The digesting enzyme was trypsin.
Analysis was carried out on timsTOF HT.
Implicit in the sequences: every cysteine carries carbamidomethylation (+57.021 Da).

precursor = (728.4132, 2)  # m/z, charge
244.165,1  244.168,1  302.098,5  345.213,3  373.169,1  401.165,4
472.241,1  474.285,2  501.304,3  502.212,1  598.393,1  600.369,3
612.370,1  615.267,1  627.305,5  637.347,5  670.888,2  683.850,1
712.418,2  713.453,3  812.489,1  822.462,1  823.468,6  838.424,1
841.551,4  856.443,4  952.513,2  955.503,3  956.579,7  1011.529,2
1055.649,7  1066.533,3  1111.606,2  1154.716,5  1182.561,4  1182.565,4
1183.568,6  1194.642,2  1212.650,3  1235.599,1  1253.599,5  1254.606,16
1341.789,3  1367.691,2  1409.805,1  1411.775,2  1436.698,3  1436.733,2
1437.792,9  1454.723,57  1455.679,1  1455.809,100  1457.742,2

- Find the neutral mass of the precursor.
  1454.812 Da. Working: subtract the proton mass 1.00728 from the m/z, then multiply by 2.

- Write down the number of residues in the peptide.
  Residues: 14.

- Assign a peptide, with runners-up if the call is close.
  1. N[Deamidated]GEVVDKLVGVTPK: 98%

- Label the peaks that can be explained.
  244.165: y2 +PK, 345.213: y3 +T, 501.304: y5 +GV, 600.369: y6 +V, 713.453: y7 +L, 841.551: y8 +K, 956.579: y9 +D, 1055.649: y10 +V, 1154.716: y11 +V, 670.888: y13(2+) +GE, 302.098: b3 +N[Deamidated]GE, 401.165: b4 +V, 615.267: b6 +VD, 856.443: b8 +KL, 955.503: b9 +V, 1111.606: b11 +GV, 1212.650: b12 +T, 838.424: b8-18, 1194.642: b12-18, 373.169: a4, 1455.809: prec

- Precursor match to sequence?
  We calculate m/z 728.4063, so the error is +9.5 ppm.

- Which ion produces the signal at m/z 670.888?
  The annotation at m/z 670.888 is y13(2+), which stands for the last 13 residues (GEVVDKLVGVTPK), charge 2+.

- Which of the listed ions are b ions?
  b3, b4, b6, b8, b9, b11 and b12.